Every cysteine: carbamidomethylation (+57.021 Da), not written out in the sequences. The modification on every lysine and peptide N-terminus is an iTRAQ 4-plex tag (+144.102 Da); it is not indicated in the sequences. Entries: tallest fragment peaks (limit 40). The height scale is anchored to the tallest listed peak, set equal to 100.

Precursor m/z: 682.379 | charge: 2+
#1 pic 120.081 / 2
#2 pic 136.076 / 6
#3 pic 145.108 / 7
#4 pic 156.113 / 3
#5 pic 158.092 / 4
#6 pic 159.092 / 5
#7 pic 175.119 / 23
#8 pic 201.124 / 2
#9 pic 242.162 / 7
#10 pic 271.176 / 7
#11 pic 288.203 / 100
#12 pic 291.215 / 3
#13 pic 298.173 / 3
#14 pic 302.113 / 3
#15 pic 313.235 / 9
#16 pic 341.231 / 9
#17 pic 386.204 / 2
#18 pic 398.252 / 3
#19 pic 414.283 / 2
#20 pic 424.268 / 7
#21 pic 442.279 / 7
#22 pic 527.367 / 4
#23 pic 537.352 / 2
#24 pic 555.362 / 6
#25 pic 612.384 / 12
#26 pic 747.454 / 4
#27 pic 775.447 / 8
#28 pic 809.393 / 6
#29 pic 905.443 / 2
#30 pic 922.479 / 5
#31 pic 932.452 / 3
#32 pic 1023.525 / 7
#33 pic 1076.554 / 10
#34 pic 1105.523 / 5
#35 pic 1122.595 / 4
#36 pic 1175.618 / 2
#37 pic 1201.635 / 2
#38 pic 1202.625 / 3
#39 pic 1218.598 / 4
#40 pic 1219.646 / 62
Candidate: PVTLGYWDIR
P(correct): 99%
Mods: only the fixed ones; Bond coverage: 8 of 9; Taxon: Mus musculus; Observed mass: 1362.743 Da
Marked peaks:
mz,ion
175.12,y1
288.20,y2
809.39,y6
922.48,y7
1023.53,y8
1122.60,y9
242.16,b1
341.23,b2
442.28,b3
555.36,b4
612.38,b5
775.45,b6
1076.55,b8
158.09,y1-NH3
271.18,y2-NH3
386.20,y3-NH3
424.27,b3-H2O
537.35,b4-H2O
313.24,a2
414.28,a3
527.37,a4
747.45,a6
201.12,internal-VT
302.11,internal-WD
136.08,imm. Y
159.09,imm. W
145.11,tag ion

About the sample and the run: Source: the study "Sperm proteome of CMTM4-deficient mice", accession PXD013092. This sample is of Mus musculus origin. The peptides come from proteins digested with trypsin. Spectrometer: Q Exactive.